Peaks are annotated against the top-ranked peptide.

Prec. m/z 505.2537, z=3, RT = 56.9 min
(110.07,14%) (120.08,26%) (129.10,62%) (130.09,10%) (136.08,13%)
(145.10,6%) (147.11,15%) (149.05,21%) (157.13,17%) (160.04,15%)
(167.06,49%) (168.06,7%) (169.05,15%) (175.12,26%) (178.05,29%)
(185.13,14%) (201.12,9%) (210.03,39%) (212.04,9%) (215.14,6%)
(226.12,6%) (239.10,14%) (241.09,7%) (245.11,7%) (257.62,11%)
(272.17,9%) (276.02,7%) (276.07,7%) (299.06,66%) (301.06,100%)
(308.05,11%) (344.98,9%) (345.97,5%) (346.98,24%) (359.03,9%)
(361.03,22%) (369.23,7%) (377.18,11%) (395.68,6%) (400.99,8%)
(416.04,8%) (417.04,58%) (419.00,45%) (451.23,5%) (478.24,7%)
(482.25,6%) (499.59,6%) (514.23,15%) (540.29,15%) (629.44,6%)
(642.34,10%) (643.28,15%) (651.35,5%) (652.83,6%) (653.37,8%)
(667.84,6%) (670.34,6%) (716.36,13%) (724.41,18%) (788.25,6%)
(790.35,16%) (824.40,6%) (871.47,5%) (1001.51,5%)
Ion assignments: [(175.12, "y1+"), (377.18, "y3+"), (514.23, "y4+"), (257.62, "y4++"), (643.28, "y5+"), (790.35, "y6+"), (395.68, "y6++"), (540.29, "b5+"), (653.37, "b6+"), (724.41, "b7+"), (871.47, "b8+"), (110.07, "Imm-H"), (120.08, "Imm-F")]
Peptide call: ARPQSLAFEHSDR
Match confidence: 99%
Mods: none
Formula: C64H100N22O21
Calculated mass: 1512.7433 Da
Bonds covered: 7 of 12
Observed mass: 1512.739 Da
Stretches of unproven order: A1-S5, S11-D12

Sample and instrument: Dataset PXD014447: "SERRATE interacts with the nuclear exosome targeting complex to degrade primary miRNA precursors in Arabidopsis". Sample: Arabidopsis thaliana. Peptides were generated by digestion with trypsin. The spectra were recorded on Q Exactive.